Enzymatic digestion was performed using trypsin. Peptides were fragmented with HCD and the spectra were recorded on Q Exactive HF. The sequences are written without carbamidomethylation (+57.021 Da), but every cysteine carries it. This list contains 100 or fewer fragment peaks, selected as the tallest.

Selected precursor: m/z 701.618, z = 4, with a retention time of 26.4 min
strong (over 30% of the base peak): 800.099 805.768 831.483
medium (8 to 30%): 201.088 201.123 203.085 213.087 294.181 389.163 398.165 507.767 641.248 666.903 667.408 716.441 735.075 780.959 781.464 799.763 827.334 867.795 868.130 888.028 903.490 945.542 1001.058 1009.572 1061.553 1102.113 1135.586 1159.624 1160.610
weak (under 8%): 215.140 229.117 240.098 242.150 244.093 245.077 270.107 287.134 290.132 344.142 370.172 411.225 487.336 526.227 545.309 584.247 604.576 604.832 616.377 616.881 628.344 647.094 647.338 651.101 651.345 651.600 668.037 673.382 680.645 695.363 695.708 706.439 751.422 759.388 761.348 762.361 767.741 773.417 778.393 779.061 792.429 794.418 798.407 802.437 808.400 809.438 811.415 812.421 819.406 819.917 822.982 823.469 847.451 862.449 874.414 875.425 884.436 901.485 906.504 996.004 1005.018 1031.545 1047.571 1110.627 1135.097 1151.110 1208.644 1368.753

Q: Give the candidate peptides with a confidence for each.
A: AMWPDGQQDITEVTKRPLTAGTLFK
Estimated confidence: 99%

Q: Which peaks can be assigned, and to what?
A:
201.12: internal-VT
203.09: b2
213.09: internal-PD
215.14: internal-IT
229.12: internal-DI
244.09: internal-QD
270.11: internal-PDG
294.18: y2
389.16: b3
398.17: internal-PDGQ
526.23: internal-PDGQQ
604.58: y22++++
604.83: y22++++ M+1
616.38: y11++
641.25: internal-PDGQQD
651.10: y23++++
666.90: y12++
667.41: y12++ M+1
673.38: y18+++
716.44: y13++
735.08: y20+++
773.42: y21+++
780.96: y14++
781.46: y14++ M+1
805.77: y22+++
831.48: y15++
867.80: y23+++
868.13: y23+++ M+1
888.03: y16++
945.54: y17++
1001.06: y18-NH3++
1009.57: y18++
1102.11: y20++
1151.11: y21-NH3++
1159.62: y21++